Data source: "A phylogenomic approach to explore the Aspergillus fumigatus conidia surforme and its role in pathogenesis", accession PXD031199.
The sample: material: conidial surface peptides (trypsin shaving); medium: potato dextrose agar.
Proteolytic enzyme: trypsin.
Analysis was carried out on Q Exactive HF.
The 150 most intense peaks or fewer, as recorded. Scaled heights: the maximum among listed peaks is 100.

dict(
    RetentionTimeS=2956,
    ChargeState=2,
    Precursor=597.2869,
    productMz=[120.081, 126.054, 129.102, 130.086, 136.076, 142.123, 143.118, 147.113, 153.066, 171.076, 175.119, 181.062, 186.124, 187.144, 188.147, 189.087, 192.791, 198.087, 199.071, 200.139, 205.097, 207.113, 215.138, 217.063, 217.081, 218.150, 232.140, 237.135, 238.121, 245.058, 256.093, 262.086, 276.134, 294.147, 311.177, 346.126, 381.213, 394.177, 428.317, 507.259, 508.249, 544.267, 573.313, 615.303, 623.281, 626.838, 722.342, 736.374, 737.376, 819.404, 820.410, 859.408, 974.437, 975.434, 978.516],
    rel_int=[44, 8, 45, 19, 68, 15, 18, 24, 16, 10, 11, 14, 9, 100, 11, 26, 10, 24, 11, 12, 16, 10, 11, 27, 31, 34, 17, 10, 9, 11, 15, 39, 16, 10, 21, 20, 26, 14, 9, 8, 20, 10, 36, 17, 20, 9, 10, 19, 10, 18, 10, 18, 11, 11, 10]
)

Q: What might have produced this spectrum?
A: M(ox)NLGFAYYAK - confident

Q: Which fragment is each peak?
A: 147.113 (y1) | 218.150 (y2) | 381.213 (y3) | 819.404 (y7) | 262.086 (b2) | 129.102 (y1-H2O) | 130.086 (y1-NH3) | 200.139 (y2-H2O) | 198.087 (b2-CH4SO) | 245.058 (b2-NH3) | 276.134 (int. GFA) | 120.081 (imm. F) | 136.076 (imm. Y) | 820.410 (y7 13C)

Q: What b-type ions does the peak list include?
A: b2.

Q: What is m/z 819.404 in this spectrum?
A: The annotation at m/z 819.404 is y7, which stands for the last 7 residues (GFAYYAK), charge 1+.